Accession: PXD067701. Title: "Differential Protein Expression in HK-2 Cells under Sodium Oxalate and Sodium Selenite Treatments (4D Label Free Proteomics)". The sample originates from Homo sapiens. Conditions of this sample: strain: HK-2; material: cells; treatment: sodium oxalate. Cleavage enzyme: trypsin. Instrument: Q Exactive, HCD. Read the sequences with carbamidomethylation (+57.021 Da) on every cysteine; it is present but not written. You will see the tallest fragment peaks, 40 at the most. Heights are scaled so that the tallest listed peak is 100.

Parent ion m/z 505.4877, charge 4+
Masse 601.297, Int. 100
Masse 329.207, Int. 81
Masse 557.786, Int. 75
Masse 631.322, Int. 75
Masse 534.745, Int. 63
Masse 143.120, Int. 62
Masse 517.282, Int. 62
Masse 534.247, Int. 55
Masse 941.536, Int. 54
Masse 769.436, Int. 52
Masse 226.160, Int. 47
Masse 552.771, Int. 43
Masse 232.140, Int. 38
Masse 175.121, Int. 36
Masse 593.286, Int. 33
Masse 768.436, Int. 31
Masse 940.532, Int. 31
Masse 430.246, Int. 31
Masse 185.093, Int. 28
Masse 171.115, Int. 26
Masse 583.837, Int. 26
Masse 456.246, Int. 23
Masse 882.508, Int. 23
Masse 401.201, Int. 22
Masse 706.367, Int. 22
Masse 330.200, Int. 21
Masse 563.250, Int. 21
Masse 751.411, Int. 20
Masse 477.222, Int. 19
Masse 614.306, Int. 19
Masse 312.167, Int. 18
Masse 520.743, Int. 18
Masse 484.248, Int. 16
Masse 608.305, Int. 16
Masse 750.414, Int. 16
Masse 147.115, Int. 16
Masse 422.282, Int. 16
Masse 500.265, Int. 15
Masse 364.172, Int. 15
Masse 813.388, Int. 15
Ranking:
1. SSPSEGLCPPGHHISEDGR (probable, 90%)
Calculated mass: 2017.8912 Da | Precursor error: +15.1 ppm | Explained intensity: 20% | Bond coverage: 6 of 18 | Source protein: Tumor necrosis factor receptor superfamily member 10B (TNFRSF10B, O14763) | Protein's organism: Homo sapiens | Neutral mass: 2017.922 Da | Residues the ladder does not order: S1-C8, P10-H12, H13-I14, S15-D17
Assigned peaks: 175.121 -> y1+, 232.140 -> y2+, 401.201 -> y11+++, 552.771 -> y10++, 563.250 -> y5+, 601.297 -> y11++, 813.388 -> y7+